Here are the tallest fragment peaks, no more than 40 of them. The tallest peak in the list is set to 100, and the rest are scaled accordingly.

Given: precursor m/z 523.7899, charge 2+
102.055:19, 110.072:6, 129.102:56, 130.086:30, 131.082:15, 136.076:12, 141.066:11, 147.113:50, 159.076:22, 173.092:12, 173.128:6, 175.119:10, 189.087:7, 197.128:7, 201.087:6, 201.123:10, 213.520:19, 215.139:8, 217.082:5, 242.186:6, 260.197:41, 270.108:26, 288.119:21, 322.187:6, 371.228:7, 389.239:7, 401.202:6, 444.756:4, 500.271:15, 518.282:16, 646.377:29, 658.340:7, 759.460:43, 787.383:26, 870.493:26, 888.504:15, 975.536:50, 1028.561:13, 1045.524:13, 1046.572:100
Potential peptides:
- ASELKEEIK (confidence 99%)
Mods: none; Elemental formula: C45H79N11O17; Calculated monoisotopic mass: 1045.5655 Da; Protein: Condensin complex subunit 3 (NCAPG, Q9BPX3); Taxon: Homo sapiens; Residues whose order the peaks leave open: none
Assigned peaks: {"102.055": "imm(E)", "129.102": "y1-18", "130.086": "y1-17", "131.082": "a2", "141.066": "b2-18", "147.113": "y1", "159.076": "b2", "189.087": "SE-28 internal", "217.082": "SE internal", "242.186": "y2-18", "260.197": "y2", "270.108": "b3-18", "288.119": "b3", "371.228": "y3-18", "389.239": "y3", "401.202": "b4", "444.756": "y7(2+)", "500.271": "y4-18", "518.282": "y4", "646.377": "y5", "658.340": "b6", "759.460": "y6", "787.383": "b7", "870.493": "y7-18", "888.504": "y7", "975.536": "y8", "1046.572": "p"}

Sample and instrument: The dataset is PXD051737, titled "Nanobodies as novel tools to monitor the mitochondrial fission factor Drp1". The specimen is from Homo sapiens. Experimental condition: strain: U2OS; material: cell lysate pull-down (bound fraction); extract: nanotrap immunoprecipitation. The protein sample was treated with trypsin for digestion. Instrument for these spectra: Q Exactive HF. Fragment peaks have been charge-reduced to 1+ wherever their charge could be determined.